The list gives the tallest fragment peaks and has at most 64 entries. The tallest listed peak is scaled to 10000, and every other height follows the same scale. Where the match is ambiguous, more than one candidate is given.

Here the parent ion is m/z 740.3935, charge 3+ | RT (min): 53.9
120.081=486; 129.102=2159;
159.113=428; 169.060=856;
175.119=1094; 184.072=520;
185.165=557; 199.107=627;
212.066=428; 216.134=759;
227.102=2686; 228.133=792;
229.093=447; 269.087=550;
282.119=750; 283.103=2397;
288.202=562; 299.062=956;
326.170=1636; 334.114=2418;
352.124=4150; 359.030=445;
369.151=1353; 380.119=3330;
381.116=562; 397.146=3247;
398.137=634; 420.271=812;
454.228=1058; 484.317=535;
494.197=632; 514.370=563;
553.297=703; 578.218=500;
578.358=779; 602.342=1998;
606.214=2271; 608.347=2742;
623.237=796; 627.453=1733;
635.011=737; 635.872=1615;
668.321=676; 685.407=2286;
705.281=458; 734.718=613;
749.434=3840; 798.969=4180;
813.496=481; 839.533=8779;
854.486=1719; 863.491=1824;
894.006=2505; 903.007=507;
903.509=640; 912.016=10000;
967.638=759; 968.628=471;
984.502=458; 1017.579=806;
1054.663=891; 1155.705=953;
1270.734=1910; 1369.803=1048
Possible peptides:
1. (-17.03)-QGNNPEVQVDTSKPDILILR, 99%
Mods: cyclisation to pyroglutamate on the N-terminus | Formula: C96H159N27O33 | Calculated mass: 2218.1594 Da | Precursor error: -0.3 ppm | Bonds covered: 16 of 19 | Protein: Glypican-4 (GPC4, O75487) | Organism: Homo sapiens | Precursor neutral mass: 2218.159 Da | Residues whose order the peaks leave open: Q1-G2, P14-D15
Fragment matches: 912.02 [y16++], 839.53 [y7+], 798.97 [y14++], 749.43 [y13++], 380.12 [b4-NH3+], 397.15 [b4+], 227.10 [int. PE], 283.10 [b3+], 685.41 [y12++], 606.21 [b6-NH3+], 1270.73 [y11+], 863.49 [y15++], 627.45 [y5+], 854.49 [y15-H2O++], 326.17 [int. PEV], 635.87 [y11++], 369.15 [a4+], 175.12 [y1+], 454.23 [int. PEVQ], 1369.80 [y12+], 1155.71 [y10+], 1054.66 [y9+], 169.06 [b2+], 420.27 [y7++], 623.24 [b6+], 228.13 [int. VQ], 578.36 [y10++], 216.13 [int. SK], 553.30 [int. PEVQV], 668.32 [int. PEVQVD], 903.51 [y16-NH3++], 494.20 [b5+], 199.11 [int. PE-CO], 734.72 [precursor-NH3+++], 514.37 [y4+], 288.20 [y2+], 484.32 [y8++], 903.01 [y16-H2O++], 705.28 [b7-NH3+], 229.09 [int. NN]

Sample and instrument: The sample material stems from Homo sapiens. Precursors were fragmented using HCD.